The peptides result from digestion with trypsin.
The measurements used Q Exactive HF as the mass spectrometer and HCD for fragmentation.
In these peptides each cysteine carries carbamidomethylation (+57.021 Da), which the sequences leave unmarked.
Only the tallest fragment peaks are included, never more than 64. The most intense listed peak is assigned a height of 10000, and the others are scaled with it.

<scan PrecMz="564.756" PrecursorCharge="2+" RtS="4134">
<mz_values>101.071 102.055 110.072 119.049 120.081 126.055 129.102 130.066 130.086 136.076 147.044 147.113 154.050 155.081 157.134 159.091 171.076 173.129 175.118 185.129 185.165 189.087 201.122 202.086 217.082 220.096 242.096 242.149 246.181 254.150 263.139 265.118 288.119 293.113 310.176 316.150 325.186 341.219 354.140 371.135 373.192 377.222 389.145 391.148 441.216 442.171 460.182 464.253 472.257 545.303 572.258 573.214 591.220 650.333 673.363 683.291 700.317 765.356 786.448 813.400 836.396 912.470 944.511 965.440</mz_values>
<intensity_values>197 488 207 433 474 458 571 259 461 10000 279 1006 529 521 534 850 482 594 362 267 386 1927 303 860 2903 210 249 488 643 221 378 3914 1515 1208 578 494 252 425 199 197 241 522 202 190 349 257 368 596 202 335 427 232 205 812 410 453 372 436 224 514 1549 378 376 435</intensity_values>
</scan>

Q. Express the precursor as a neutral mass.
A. Using (m/z − 1.00728) × 2, the mass is 1127.497 Da.

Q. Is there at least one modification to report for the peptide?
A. No, there is none to report.

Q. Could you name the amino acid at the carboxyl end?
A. Lysine, K.

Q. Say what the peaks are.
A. 147.113 (y1) | 246.181 (y2) | 377.222 (y3) | 464.253 (y4) | 650.333 (y5) | 765.356 (y6) | 836.396 (y7) | 965.440 (y8) | 293.113 (b2) | 129.102 (y1-H2O) | 130.086 (y1-NH3) | 265.118 (a2) | 371.135 (int. DWS-H2O) | 389.145 (int. DWS) | 460.182 (int. ADWS) | 102.055 (imm E) | 136.076 (imm Y) | 159.091 (imm W)

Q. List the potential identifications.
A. YEADWSMVK (prob. 0.99)
Probable co-eluting peptide: SEVIQMMYK/2 at m/z 564.78, with 217.082 (b2) | 310.176 (y2) | 316.150 (b3) | 441.216 (y3) | 572.258 (y4) | 700.317 (y5) | 813.400 (y6) | 912.470 (y7)